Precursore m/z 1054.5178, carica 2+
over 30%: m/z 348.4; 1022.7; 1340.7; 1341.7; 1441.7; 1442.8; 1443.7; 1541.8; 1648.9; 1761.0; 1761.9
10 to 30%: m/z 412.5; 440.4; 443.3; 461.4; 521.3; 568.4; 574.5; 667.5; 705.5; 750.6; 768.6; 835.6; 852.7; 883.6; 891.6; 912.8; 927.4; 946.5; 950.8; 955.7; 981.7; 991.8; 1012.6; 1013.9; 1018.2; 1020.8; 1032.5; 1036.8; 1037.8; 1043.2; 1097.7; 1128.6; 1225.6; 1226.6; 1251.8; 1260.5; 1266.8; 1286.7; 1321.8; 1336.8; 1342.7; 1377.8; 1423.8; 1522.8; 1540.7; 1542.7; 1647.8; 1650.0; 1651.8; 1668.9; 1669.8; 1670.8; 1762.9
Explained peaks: 348.4 y3 +SNK, 461.4 y4 +I, 574.5 y5 +L, 705.5 y6 +M, 852.7 y7 +M[+15.9949], 981.7 y8 +E, 1225.6 y10 +ED, 1340.7 y11 +D, 1441.7 y12 +T, 1540.7 y13 +V, 1668.9 y14 +Q, 891.6 y15^2 +I, 927.4 y16^2 +A, 955.7 y17^2 +G, 440.4 b5, 568.4 b6 +Q, 667.5 b7 +V, 768.6 b8 +T, 883.6 b9 +D, 1012.6 b10 +E, 1647.8 b15, 1761.0 b16 +I, 443.3 y4-H2O, 1423.8 y12-H2O, 1522.8 y13-H2O, 1651.8 y14-NH3, 750.6 b8-H2O, 412.5 a5, 1226.6 y10 M+1, 1341.7 y11 M+1, 1442.8 y12 M+1, 1669.8 y14 M+1, 1761.9 b16 M+1
First choice: VVGAIQVTDEDEM[+15.9949]MLISNK
Confidence in the match: 0.90
Also possible: VVGAIQVTDEDEMM[+15.9949]LISNK (0.05)
Positional isomers that this scan does not fully resolve.
Molecular formula: C88H150N22O33S2; Calculated monoisotopic mass: 2107.0177 Da; Mass error: +1.6 ppm; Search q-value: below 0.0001; Measured neutral mass: 2107.021 Da

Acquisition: Species in the dataset: Bathymodiolus thermophilus and Bathymodiolus azoricus. Sample conditions: material: gill tissue. Digestion was done with trypsin. Low-resolution MS/MS; allow 0.5 m/z on fragment masses.